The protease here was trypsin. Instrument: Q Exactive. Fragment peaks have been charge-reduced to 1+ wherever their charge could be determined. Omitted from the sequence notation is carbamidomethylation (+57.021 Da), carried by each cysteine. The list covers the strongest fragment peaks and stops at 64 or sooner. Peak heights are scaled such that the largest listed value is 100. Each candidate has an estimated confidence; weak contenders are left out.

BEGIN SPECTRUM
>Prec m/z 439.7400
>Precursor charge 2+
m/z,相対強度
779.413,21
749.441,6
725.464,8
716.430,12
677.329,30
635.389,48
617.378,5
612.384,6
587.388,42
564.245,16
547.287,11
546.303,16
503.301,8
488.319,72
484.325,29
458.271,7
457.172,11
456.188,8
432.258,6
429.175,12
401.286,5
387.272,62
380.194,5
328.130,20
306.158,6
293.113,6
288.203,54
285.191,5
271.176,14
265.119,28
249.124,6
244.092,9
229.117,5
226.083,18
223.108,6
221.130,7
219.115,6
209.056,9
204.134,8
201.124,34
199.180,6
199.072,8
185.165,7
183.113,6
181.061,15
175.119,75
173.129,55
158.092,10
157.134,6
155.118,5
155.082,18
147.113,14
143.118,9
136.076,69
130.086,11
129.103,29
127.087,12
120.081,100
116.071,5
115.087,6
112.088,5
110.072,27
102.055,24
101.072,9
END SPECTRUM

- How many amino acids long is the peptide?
  7 residues long.

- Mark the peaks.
  175.12 = y1, 288.20 = y2, 387.27 = y3, 488.32 = y4, 635.39 = y5, 244.09 = b2, 158.09 = y1-NH3, 271.18 = y2-NH3, 617.38 = y5-H2O, 226.08 = b2-H2O, 102.06 = a1, 173.13 = int. TV-CO, 183.11 = int. TV-H2O, 201.12 = int. TV, 221.13 = int. FT-CO, 249.12 = int. FT, 112.09 = imm(R-NH3), 120.08 = imm(F)

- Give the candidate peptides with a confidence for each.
  ENFTVLR
P(correct): 99%

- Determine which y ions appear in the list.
  y1, y2, y3, y4 and y5.

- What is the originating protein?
  Cytoplasmic dynein 2 heavy chain 1 (Tb04.5D20.720, D6XEZ2), residues 84 to 90.